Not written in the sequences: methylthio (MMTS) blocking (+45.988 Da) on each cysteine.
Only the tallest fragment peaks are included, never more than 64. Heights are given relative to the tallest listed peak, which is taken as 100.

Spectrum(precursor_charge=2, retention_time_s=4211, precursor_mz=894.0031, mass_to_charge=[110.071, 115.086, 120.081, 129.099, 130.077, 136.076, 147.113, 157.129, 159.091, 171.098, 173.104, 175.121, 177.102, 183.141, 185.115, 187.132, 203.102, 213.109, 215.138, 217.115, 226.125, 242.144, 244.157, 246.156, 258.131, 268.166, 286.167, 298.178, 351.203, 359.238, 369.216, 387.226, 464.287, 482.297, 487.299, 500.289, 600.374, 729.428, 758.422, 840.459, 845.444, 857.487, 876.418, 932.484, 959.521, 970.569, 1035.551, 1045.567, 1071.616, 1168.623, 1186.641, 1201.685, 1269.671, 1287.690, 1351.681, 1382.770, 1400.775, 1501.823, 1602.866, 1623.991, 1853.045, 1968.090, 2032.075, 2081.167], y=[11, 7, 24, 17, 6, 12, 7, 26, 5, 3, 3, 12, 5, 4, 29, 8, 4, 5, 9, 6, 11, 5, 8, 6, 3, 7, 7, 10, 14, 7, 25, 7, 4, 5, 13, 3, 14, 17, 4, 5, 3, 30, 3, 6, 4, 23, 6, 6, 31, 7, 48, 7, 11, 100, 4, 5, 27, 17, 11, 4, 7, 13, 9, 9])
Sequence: TLATITRDAETRVALR, 90%
Elemental formula: C75H135N25O25
Monoisotopic mass: 1786.0061 Da
Error: -8.1 ppm
Intensity explained: 37%
Bond coverage: 7 of 15
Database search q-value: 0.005
Protein: Armadillo repeat-containing protein 3 isoform X1 (Armc3, A0AAD8LRM1)
Residues: 214-229
Neutral mass: 1785.992 Da
Residues whose order the peaks leave open: T1-L2, R7-V13, A14-L15
Peaks accounted for: y11 at 1287.690; y10 at 1186.641; y12 at 1400.775; b4-H2O at 369.216; y13 at 1501.823; y1 at 175.121; y11-H2O at 1269.671; b2 at 215.138; y10-H2O at 1168.623; b4 at 387.226; b3-H2O at 268.166; y3 at 359.238; b5-H2O at 482.297; y12-H2O at 1382.770

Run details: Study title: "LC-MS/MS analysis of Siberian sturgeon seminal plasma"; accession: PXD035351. The origin of the sample is Acipenser baerii. The sample: material: seminal plasma; treatment: LH-RH injection. Proteins were digested with trypsin. The mass spectrometer was Orbitrap Exploris 480.